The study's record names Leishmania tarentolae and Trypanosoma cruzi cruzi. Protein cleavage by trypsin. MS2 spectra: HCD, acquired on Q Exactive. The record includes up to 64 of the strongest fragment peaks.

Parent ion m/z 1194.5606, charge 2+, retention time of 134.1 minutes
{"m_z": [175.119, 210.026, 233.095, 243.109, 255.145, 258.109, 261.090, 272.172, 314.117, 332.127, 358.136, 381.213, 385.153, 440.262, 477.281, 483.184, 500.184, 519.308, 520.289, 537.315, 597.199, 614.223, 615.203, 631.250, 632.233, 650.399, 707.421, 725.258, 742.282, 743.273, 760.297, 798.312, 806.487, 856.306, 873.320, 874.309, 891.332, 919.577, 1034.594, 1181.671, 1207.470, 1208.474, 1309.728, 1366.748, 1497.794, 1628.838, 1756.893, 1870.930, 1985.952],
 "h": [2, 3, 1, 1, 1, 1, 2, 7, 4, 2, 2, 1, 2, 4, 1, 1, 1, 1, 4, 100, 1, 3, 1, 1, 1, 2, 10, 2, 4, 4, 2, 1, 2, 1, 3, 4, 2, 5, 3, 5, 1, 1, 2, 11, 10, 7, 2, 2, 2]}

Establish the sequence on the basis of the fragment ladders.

Given a precursor m/z of 1194.5606 and a charge of 2+, the neutral mass equals 2387.107 Da.

y series, C-terminal residue first, counted from water plus a proton (19.018):
y1 175.119: +156.101 = R
y2 272.172: +97.053 = P
y4 440.262: +168.090 = perhaps A + P (order unknown)
y5 537.315: +97.053 = P
y6 650.399: +113.084 = L/I
y7 707.421: +57.022 = G
y8 806.487: +99.066 = V
y9 919.577: +113.090 = L/I
y10 1034.594: +115.017 = D
y11 1181.671: +147.077 = F
y12 1309.728: +128.057 = Q
y13 1366.748: +57.020 = G
y14 1497.794: +131.046 = M
y15 1628.838: +131.044 = M
y16 1756.893: +128.055 = Q
y17 1870.930: +114.037 = N
y18 1985.952: +115.022 = D
Going from the last y ion to the whole peptide (MH+): 402.16 = a stretch of undetermined residues

The b ladder begins at 1.007 (a proton) and is read from the N-terminus:
b2 261.090: +260.083 = perhaps E + M (order unknown)
b3 332.127: +71.037 = A
b(n) 632.233: +300.106 = perhaps H + Y, or N + W (order unknown)
b(n) 760.297: +128.064 = Q
b(n) 891.332: +131.035 = M
b(n) 1207.470: +316.138 = perhaps C(+57.02) + R (order unknown)

From b 332.127, y 1985.952 and the neutral mass: 71.04 = A

So far the sequence reads {260.083}AADNQMMGQFDLVGLP{168.090}PR, with masses in place of the unread parts. L = Leu or Ile.

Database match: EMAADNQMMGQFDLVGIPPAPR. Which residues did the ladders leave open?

- EM: calculated 260.083, observed 260.083
- PA: calculated 168.090, observed 168.090
Total: 2387.107 Da calculated, 2387.107 Da from the precursor.

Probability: 99%
Annotation:
175.119  y(1)
233.095  a(2)
243.109  NQ internal
255.145  y(2)-NH3
258.109  AAD internal
261.090  b(2)
272.172  y(2)
314.117  b(3)-H2O
332.127  b(3)
358.136  DNQ internal
385.153  b(4)-H2O
440.262  y(4)
500.184  b(5)-H2O
520.289  y(5)-NH3
537.315  y(5)
614.223  b(6)-H2O
615.203  b(6)-NH3
632.233  b(6)
650.399  y(6)
707.421  y(7)
742.282  b(7)-H2O
743.273  b(7)-NH3
760.297  b(7)
806.487  y(8)
873.320  b(8)-H2O
874.309  b(8)-NH3
891.332  b(8)
919.577  y(9)
1034.594  y(10)
1181.671  y(11)
1207.470  b(11)
1208.474  b(11)+i
1309.728  y(12)
1366.748  y(13)
1497.794  y(14)
1628.838  y(15)
1756.893  y(16)
1870.930  y(17)
1985.952  y(18)